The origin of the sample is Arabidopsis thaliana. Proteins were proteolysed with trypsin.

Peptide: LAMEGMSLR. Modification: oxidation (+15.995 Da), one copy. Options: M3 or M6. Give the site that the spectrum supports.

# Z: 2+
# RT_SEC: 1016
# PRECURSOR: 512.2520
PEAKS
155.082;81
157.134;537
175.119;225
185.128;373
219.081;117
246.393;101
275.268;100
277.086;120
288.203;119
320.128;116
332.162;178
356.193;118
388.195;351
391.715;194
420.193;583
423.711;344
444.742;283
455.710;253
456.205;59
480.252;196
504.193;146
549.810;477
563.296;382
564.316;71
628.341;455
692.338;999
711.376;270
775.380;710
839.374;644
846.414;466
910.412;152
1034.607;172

The residue carrying it is M3: LAM[+15.9949]EGMSLR. Take b3 at 332.162, y5 at 563.296 and y6 at 692.338: this evidence fits M3 and not M6.

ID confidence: 0.99
Annotation: 157.134 [a2] | 175.119 [y1] | 185.128 [b2] | 219.081 [int. AM[+15.9949]] | 277.086 [int. M[+15.9949]E] | 288.203 [y2] | 332.162 [b3] | 388.195 [y7-CH4SO++] | 420.193 [y7++] | 423.711 [y8-CH4SO++] | 455.710 [y8++] | 480.252 [parent-CH4SO++] | 563.296 [y5] | 692.338 [y6] | 775.380 [y7-CH4SO] | 839.374 [y7] | 846.414 [y8-CH4SO] | 910.412 [y8]